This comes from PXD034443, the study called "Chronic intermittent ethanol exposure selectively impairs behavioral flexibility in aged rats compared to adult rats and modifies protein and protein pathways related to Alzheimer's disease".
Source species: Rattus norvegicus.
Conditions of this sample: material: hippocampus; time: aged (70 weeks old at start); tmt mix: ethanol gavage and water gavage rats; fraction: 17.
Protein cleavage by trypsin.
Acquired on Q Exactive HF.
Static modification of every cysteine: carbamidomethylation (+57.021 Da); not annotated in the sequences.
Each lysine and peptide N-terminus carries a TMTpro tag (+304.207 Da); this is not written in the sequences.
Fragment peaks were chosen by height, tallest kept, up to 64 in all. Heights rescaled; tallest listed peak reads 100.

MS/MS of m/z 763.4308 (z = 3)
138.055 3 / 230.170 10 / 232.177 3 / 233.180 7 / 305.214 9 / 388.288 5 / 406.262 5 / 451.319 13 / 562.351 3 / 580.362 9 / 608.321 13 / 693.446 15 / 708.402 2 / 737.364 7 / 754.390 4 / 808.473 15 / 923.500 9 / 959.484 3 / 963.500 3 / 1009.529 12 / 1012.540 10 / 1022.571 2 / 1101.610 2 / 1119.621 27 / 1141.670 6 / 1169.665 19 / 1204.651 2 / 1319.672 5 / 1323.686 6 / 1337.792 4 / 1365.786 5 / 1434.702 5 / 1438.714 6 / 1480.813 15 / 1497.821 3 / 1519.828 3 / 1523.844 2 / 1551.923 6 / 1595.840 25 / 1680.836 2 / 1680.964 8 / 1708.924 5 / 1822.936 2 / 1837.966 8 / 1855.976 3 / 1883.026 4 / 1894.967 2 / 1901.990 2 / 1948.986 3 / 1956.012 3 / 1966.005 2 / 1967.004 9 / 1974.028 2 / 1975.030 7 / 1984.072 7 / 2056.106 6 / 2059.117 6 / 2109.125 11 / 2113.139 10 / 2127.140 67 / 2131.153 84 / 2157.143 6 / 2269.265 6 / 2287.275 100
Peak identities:
* 451.319 = y1 +K
* 580.362 = y2 +E
* 693.446 = y3 +I
* 808.473 = y4 +D
* 923.500 = y5 +D
* 1022.571 = y6 +V
* 1119.621 = y7 +P
* 1551.923 = y8 +K
* 1680.964 = y9 +E
* 1883.026 = y11 +SD
* 406.262 = b1 +T
* 608.321 = b3 +SD
* 737.364 = b4 +E
* 1169.665 = b5 +K
* 1365.786 = b7 +PV
* 1480.813 = b8 +D
* 1595.840 = b9 +D
* 1708.924 = b10 +I
* 1837.966 = b11 +E
* 562.351 = y2-H2O
* 1101.610 = y7-H2O
* 1141.670 = a5
* 1337.792 = a7
* 305.214 = intact tag
Interpretation: TSDEKPVDDIEK (99%)
Theoretical neutral mass: 2287.2729 Da | Precursor error: -1.0 ppm | Backbone bonds with an ion: 10 of 11 | Source protein: Large ribosomal subunit protein uL1m (Mrpl1, D3ZFE9) | Protein positions: 89-100 | Measured neutral mass: 2287.271 Da | Residues whose order the peaks leave open: S2-D3